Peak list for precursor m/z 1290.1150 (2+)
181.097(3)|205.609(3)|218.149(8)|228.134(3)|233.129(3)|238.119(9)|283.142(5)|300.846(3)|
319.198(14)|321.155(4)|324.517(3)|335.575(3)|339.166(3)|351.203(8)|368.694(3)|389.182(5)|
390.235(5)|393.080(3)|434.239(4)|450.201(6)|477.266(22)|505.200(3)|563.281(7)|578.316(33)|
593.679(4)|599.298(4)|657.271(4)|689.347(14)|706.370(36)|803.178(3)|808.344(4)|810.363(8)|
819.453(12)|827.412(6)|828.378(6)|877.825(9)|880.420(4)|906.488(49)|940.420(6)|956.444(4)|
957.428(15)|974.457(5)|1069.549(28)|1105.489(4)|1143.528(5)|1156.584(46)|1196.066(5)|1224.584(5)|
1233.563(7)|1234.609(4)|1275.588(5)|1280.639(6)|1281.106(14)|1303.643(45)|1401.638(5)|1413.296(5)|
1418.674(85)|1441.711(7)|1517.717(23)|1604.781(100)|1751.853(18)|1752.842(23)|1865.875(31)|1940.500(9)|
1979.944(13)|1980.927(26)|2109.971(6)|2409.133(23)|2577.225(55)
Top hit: IGPTTENNFSVDFSYSIQTSATAK via the M+1 peak
Match confidence: 80%
Alternatives: IGPTTEN(+0.98)NFSVDFSYSIQTSATAK (confidence 5%)
Either deamidation, or the instrument picked a heavier isotope.
Measured neutral mass: 2578.215 Da (M+1 peak)
Marked peaks (top candidate): y2 218.149 | y3 319.198 | b4-H2O 351.203 | y4 390.235 | y5 477.266 | int. ENNF 505.200 | y6 578.316 | b6 599.298 | y7-NH3 689.347 | y7 706.370 | b8-NH3 810.363 | y8 819.453 | y9 906.488 | b9-H2O 956.444 | b9-NH3 957.428 | b9 974.457 | y10 1069.549 | b11-NH3 1143.528 | y11 1156.584 | y22-NH3(2+) 1196.066 | b12 1275.588 | prec-NH3(2+) 1281.106 | y12 1303.643 | y13-NH3 1401.638 | y13 1418.674 | y15 1604.781 | y16 1751.853 | y16 iso1 1752.842 | y17 1865.875 | y18 1979.944

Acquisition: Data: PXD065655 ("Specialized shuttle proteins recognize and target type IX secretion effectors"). The sample was obtained from Flavobacterium johnsoniae. Experimental condition: strain: CJ1827 (streptomycin-resistant derivative of ATCC 17061); material: cell lysate; medium: Casitone Yeast Extract (CYE); extract: anti-GFP co-immunoprecipitation after DSSO cross-linking. Proteins were subjected to digestion with trypsin. The experiment used Q Exactive Plus as its mass spectrometer. Fragment peaks have been charge-reduced to 1+ wherever their charge could be determined.